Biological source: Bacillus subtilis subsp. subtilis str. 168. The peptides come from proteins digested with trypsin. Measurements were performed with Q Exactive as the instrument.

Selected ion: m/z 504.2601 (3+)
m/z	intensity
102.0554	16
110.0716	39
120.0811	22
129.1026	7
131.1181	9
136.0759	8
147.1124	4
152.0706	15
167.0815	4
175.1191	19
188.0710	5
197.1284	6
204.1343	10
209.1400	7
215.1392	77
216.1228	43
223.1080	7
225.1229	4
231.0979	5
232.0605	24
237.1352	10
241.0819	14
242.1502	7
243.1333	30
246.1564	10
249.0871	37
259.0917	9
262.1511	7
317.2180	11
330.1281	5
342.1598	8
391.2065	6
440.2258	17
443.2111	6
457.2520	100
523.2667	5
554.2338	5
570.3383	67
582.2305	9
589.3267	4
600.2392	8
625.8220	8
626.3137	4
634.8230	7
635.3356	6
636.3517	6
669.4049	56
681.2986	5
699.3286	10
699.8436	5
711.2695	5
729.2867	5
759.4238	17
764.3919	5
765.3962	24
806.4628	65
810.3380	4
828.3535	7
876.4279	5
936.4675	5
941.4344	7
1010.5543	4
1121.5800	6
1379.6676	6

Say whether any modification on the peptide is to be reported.
None.

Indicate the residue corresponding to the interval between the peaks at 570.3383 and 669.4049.
The peaks are 99.0666 apart, matching valine (V) with residue mass 99.0684.

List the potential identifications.
LEEEGFHVIPNAR
Probability correct: 0.99

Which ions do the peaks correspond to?
y1 +R 175.1191, y2 +A 246.1564, y4 +PN 457.2520, y5 +I 570.3383, y6 +V 669.4049, y7 +H 806.4628, y9 +GF 1010.5543, y11^2 +EE 634.8230, b2 +LE 243.1333, b8 941.4344, y4-NH3 440.2258, y10-H2O 1121.5800, y11-H2O^2 625.8220, y11-NH3^2 626.3137, y12-H2O 1379.6676, b2-H2O 225.1229, a2 215.1392, int(HV-CO) 209.1400, int(EE-CO) 231.0979, int(HV) 237.1352, int(EE-H2O) 241.0819, int(EE) 259.0917, immonium E 102.0554, immonium H 110.0716, immonium F 120.0811